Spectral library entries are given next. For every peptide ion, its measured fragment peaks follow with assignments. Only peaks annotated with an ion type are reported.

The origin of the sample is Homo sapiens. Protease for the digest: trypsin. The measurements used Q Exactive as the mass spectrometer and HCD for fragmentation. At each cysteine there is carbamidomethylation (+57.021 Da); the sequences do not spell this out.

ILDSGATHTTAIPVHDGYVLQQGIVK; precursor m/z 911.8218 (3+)
110.071 100 (Imm-H)
129.102 17 (y1-H2O)
130.086 15 (y1-NH3)
136.075 9 (Imm-Y)
147.113 25 (y1)
199.180 32 (a2)
227.175 12 (b2)
239.114 11 (internal-TH)
246.181 18 (y2)
253.093 16 (internal-HD)
416.285 9 (y4)
449.213 10 (internal-PVHD)
669.295 8 (internal-PVHDGY)
672.408 6 (y6)
678.867 20 (y12++)
776.927 20 (y14++)
785.493 11 (y7)
795.396 7 (b8)
896.444 6 (b9)
905.823 8 (precursor-H2O+++)
974.992 8 (b19++)
1050.517 9 (b11-H2O)
1068.530 20 (b11)
1104.639 16 (y10)
1181.614 35 (b12)
1219.667 18 (y11)
1356.721 9 (y12)
1377.736 10 (b14)
1552.845 14 (y14)
Conf.: very high, 99%

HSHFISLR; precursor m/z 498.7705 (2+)
110.071 100 (Imm-H)
112.087 6 (Imm-R-NH3)
120.081 17 (Imm-F)
158.092 9 (y1-NH3)
173.128 5 (internal-IS-CO)
175.118 34 (y1)
197.103 8 (a2)
201.124 5 (internal-IS)
207.088 5 (b2-H2O)
225.098 32 (b2)
285.134 5 (internal-HF)
430.241 5 (y7++)
470.309 15 (y4-H2O)
488.320 6 (y4)
489.766 22 (precursor-H2O++)
635.387 14 (y5)
772.443 19 (y6)
859.477 13 (y7)
Conf.: very high, 99%

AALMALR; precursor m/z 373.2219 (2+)
112.087 3 (Imm-R-NH3)
115.086 67 (a2)
143.081 51 (b2)
157.133 23 (internal-AL-CO)
158.092 11 (y1-NH3)
175.091 4 (internal-MA-CO)
175.119 37 (y1)
185.128 13 (internal-AL)
203.085 9 (internal-MA)
217.136 18 (internal-LM-CO)
245.131 12 (internal-LM)
245.643 2 (y4++)
256.165 20 (b3)
271.177 11 (y2-NH3)
288.202 8 (y2)
302.185 32 (y5++)
316.169 8 (internal-ALM)
337.702 3 (y6++)
342.215 6 (y3-NH3)
359.240 56 (y3)
387.207 2 (b4)
458.241 1 (b5)
473.253 4 (y4-NH3)
490.279 100 (y4)
603.364 75 (y5)
674.402 15 (y6)
Conf.: very high, 99%

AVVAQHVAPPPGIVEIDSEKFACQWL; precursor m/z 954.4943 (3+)
110.071 19 (Imm-H)
120.081 10 (Imm-F)
133.043 9 (Imm-C(cam))
143.118 9 (a2)
155.081 6 (internal-PG)
159.092 100 (Imm-W)
171.113 10 (b2)
229.118 8 (internal-VE)
270.181 9 (b3)
289.095 12 (internal-CQ)
318.181 26 (y2)
349.186 11 (internal-PPPG)
446.241 6 (y3)
462.272 7 (internal-PPPGI)
578.339 8 (a6)
606.333 19 (b6)
619.359 10 (b13++)
668.890 6 (b14++)
705.405 23 (b7)
733.411 10 (b15++)
776.441 80 (b8)
873.498 6 (b9)
952.475 7 (y7)
1093.075 8 (b21++)
1124.627 9 (b12)
1128.607 23 (b22++)
1208.618 11 (b23++)
1237.710 8 (b13)
1272.636 35 (b24++)
1283.569 7 (y10)
Conf.: very high, 99%